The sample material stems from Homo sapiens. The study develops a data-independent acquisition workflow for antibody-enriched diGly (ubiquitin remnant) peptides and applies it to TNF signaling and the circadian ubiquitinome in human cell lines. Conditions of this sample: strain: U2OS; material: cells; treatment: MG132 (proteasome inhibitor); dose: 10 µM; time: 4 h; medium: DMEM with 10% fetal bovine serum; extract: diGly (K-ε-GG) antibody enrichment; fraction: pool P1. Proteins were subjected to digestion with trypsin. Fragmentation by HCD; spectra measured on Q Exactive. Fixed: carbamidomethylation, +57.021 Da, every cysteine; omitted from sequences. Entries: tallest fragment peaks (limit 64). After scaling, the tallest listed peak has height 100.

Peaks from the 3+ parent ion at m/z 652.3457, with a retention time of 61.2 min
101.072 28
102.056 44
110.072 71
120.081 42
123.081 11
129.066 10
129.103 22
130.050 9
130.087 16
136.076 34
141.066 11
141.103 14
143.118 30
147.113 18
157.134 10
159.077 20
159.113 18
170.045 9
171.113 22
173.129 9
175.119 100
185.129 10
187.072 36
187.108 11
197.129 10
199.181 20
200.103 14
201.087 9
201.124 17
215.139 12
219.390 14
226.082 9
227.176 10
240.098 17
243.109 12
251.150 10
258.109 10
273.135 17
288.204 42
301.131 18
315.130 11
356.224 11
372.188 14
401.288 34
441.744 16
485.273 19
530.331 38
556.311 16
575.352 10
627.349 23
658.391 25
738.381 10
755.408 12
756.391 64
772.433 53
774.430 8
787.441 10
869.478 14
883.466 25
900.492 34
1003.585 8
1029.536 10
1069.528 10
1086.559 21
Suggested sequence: K(+114.04)EIAAELGEQNQELIR
How sure: 99%
Modifications: a diglycine remnant of ubiquitin on K1; Monoisotopic mass: 1954.0120 Da; Matched intensity: 65%; Bond coverage: 14 of 15; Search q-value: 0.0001; Precursor neutral mass: 1954.015 Da; Residues whose order the peaks leave open: K1-E2
Annotated peaks: {"y1": 175.119, "y2": 288.204, "y3": 401.288, "y4": 530.331, "y5": 658.391, "y6": 772.433, "y7": 900.492, "y8": 1029.536, "y9": 1086.559, "b2": 372.188, "b3": 485.273, "b4": 556.311, "b5": 627.349, "b6": 756.391, "b7": 869.478, "y6-NH3": 755.408, "y7-NH3": 883.466, "y7-H2O²⁺": 441.744, "y9-NH3": 1069.528, "b6-H2O": 738.381, "internal LG-CO": 143.118, "internal IA-CO": 157.134, "internal GE-CO": 159.077, "internal LG": 171.113, "internal IA": 185.129, "internal GE": 187.072, "internal LI-CO": 199.181, "internal AE": 201.087, "internal LI": 227.176, "internal EQ-H2O": 240.098, "internal QN": 243.109, "internal EQ": 258.109, "internal GEQ": 315.130, "imm Q": 101.072, "imm E": 102.056}